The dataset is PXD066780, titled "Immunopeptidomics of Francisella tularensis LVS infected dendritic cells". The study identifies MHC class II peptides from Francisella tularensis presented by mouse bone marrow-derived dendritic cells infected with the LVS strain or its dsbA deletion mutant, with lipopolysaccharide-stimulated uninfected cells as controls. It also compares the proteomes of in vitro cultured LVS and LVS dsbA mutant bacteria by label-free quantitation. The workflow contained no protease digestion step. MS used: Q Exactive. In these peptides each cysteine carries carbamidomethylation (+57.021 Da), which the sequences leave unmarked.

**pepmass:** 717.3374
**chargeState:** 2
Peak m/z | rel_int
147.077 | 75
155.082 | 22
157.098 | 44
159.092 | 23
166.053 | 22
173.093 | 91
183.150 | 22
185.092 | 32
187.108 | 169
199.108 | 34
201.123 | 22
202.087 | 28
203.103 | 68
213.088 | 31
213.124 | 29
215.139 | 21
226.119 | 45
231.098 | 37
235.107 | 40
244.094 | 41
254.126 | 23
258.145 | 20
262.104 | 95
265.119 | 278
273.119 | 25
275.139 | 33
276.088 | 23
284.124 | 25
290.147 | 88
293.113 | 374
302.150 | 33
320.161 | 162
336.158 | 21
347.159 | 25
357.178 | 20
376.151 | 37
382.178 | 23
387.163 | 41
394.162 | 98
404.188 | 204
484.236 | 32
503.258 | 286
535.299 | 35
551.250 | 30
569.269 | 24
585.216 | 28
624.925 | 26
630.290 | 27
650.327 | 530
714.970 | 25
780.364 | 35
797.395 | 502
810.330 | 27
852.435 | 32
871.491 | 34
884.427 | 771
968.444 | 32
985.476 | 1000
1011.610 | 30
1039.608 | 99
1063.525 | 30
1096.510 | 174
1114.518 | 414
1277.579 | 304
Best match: GVYETSFFVNRD 99%
Molecular formula: C65H92N16O21 | Intensity explained: 81% | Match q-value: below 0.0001 | Residues whose order the peaks leave open: G1-V2, R11-D12
Peak assignments:
985.476: y_8
884.427: y_7
650.327: y_5
797.395: y_6
1114.518: y_9
293.113: internal YE
1277.579: y_10
503.258: y_4
265.119: internal YE-28
404.188: y_3
1096.510: y_9-18
320.161: b_3
394.162: internal YET
290.147: y_2
203.103: internal ET-28
157.098: b_2
387.163: y_3-17
235.107: internal SF
376.151: internal YET-18
231.098: internal ET
780.364: y_6-17
302.150: b_3-18
484.236: y_8-18^2+
968.444: y_8-17
213.088: internal ET-18
630.290: y_10-18^2+
273.119: y_2-17
382.178: internal SFF
336.158: internal TSF